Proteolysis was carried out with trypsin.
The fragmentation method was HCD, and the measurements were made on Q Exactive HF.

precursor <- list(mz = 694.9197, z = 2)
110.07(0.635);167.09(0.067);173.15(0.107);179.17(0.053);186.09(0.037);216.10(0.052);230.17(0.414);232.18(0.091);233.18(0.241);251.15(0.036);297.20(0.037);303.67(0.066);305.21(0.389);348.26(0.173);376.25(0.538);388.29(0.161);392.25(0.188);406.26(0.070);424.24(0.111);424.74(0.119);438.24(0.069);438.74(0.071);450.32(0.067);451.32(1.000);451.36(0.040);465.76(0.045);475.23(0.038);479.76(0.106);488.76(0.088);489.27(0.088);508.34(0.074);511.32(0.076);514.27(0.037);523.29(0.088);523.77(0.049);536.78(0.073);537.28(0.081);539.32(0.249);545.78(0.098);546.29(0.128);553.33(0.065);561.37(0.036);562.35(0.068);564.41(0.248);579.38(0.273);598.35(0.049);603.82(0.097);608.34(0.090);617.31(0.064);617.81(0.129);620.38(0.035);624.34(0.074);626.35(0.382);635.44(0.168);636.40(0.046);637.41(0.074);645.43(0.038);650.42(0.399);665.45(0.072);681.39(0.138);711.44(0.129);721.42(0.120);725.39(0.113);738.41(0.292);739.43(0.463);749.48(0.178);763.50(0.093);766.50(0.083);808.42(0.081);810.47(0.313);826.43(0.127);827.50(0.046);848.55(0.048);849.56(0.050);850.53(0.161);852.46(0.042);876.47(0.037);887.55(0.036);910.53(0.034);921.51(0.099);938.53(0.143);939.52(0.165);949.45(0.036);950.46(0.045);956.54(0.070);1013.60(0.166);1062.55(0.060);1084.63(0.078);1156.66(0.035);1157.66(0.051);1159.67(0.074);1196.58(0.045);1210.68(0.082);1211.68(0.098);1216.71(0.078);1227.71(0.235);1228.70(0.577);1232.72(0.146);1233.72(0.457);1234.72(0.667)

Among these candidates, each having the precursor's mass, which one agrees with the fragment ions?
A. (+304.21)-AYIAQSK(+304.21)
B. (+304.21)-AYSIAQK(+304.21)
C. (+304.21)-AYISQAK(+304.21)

Answer: B, (+304.21)-AYSIAQK(+304.21).

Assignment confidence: fairly high, 90%
Assignments: 305.21: cleaved tag, 348.26: a1, 376.25: b1, 451.32: y1, 511.32: a2, 539.32: b2, 561.37: y2-18, 562.35: y2-17, 579.38: y2, 598.35: a3, 608.34: b3-18, 626.35: b3, 650.42: y3, 711.44: a4, 721.42: b4-18, 739.43: b4, 763.50: y4, 810.47: b5, 850.53: y5, 910.53: a6, 921.51: b6-17, 938.53: b6, 1013.60: y6